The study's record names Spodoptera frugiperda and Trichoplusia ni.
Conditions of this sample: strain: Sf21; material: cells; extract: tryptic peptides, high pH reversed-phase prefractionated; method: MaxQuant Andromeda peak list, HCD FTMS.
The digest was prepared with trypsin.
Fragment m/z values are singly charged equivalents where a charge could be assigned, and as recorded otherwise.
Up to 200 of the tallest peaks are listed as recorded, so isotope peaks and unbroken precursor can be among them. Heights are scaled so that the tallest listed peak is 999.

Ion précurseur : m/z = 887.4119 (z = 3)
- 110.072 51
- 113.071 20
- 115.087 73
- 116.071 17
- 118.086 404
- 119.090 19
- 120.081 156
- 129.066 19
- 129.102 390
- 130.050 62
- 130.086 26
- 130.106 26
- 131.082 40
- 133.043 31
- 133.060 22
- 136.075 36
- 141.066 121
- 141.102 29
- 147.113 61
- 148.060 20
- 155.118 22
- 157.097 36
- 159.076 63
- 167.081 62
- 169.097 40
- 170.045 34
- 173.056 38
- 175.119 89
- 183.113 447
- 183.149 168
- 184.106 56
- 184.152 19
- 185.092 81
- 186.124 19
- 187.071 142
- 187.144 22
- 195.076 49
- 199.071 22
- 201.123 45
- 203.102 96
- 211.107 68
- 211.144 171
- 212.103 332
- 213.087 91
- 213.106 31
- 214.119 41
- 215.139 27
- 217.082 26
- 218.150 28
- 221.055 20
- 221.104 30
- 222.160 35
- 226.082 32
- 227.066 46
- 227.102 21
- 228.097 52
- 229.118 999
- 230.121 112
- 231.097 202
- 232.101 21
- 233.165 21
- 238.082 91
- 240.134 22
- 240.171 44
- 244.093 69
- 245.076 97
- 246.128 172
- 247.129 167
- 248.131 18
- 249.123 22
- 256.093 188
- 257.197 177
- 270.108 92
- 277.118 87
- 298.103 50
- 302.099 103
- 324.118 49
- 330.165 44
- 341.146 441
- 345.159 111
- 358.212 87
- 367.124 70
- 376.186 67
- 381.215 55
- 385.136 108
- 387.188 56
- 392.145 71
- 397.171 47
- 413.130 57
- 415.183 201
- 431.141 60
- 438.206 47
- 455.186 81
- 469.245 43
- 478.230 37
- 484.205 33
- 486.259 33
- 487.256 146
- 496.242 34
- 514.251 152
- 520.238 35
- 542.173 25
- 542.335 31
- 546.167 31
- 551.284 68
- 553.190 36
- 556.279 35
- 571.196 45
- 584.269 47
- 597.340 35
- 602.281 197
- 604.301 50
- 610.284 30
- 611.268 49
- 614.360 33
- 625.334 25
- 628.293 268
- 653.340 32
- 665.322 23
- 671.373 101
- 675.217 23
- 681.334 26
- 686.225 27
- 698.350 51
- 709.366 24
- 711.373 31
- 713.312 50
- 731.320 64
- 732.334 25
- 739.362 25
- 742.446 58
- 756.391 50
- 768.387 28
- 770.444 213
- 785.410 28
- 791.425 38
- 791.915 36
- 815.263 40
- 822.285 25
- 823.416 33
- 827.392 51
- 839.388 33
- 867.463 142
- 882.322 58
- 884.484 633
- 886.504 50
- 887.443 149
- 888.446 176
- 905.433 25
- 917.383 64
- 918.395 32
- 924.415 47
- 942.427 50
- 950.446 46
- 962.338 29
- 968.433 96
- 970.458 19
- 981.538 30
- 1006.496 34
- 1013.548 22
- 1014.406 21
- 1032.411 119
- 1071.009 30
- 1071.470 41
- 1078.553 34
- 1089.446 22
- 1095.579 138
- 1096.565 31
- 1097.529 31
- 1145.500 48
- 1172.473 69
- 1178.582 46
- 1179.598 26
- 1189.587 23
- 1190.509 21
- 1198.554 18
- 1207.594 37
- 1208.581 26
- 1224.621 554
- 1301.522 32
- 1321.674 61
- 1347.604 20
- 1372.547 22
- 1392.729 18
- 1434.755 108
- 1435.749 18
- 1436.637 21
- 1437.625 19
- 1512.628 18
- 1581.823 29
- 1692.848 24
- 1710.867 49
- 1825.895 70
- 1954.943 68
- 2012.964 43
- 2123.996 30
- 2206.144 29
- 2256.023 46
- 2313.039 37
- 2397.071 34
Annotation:
| m/z | ion |
|---|---|
| 118.086 | y1 |
| 257.197 | b2 |
| 129.102 | b2^2 |
| 542.335 | b5 |
| 671.373 | b6 |
| 770.444 | b7 |
| 884.484 | b8 |
| 981.538 | b9 |
| 1095.579 | b10 |
| 1224.621 | b11 |
| 1321.674 | b12 |
| 1434.755 | b13 |
| 1581.823 | b14 |
| 1710.867 | b15 |
| 1825.895 | b16 |
| 1954.943 | b17 |
| 1071.009 | b19^2 |
| 2256.023 | b20 |
| 2313.039 | b21 |
| 229.118 | y2-18 |
| 330.165 | y3-18 |
| 387.188 | y4-18 |
| 240.171 | b2-17 |
| 867.463 | b8-17 |
| 1078.553 | b10-17 |
| 1207.594 | b11-17 |
| 604.301 | b11-17^2 |
| 709.366 | b13-17^2 |
| 1692.848 | b15-18 |
| 2397.071 | b22-17 |
| 1198.554 | b22-18^2 |
| 742.446 | a7 |
| 302.099 | internal-DEG |
| 341.146 | internal-PNE |
| 358.212 | internal-PLF |
| 392.145 | internal-FED |
| 415.183 | internal-PSTE |
| 431.141 | internal-EDEG |
| 455.186 | internal-NPNE |
| 487.256 | internal-EPLF |
| 514.251 | internal-PSTEV |
| 551.284 | internal-PNEPL |
| 602.281 | internal-PLFED |
| 628.293 | internal-PSTEVN |
| 698.350 | internal-PNEPLF |
| 731.320 | internal-PLFEDE |
| 120.081 | Imm-F |
| 119.090 | y1 isotope |
| 230.121 | y2-18 isotope |
| 1435.749 | b13 isotope |
Likeliest peptide: KKPSTEVNPNEPLFEDEGEDGTEV
Probability: 0.99
Modifications: none | Calculated monoisotopic mass: 2659.2137 Da | Mass error: +0.1 ppm | Backbone bonds with an ion: 18 of 23 | Order not fixed by the main ion series: P3-T5, G18-E19, T22-E23